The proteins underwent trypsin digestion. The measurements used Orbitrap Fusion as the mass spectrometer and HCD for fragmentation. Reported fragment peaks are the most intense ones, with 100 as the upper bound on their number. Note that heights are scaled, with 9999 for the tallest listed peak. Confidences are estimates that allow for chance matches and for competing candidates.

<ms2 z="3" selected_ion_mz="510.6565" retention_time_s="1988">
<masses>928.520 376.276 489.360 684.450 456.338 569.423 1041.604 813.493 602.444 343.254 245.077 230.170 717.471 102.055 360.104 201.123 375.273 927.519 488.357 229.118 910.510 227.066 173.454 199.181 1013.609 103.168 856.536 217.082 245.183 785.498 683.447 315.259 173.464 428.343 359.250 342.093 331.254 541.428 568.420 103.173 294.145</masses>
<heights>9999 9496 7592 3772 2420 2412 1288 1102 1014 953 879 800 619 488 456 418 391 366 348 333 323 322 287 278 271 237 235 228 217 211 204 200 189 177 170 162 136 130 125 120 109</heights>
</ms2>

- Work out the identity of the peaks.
  y1 (376.276), y2 (489.360), y2 2+ (245.183), y3 (602.444), y4 (717.471), b1 (343.254), b2 (456.338), b3 (569.423), b4 (684.450), b5 (813.493), b6 (928.520), b7 (1041.604), y1-NH3 (359.250), b6-H2O (910.510), a1 (315.259), a2 (428.343), a3 (541.428), a5 (785.498), a7 (1013.609), int LD-CO (201.123), int DE-CO (217.082), int DE-H2O (227.066), int LD (229.118), int DE (245.077), int DED-H2O (342.093), int DED (360.104), imm. E (102.055), whole tag (230.170)

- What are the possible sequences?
  1. [+229.1629]-LLLDEDLIK[+229.1629] (99%)

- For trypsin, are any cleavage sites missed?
  None present.

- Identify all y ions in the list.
  y1, y2, y3 and y4.

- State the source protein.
  Outer dynein arm-docking complex subunit 4 (ODAD4, Q96NG3), residues 204 to 212.

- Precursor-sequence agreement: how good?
  The calculated m/z equals 510.6567; accordingly, the error equals -0.3 ppm.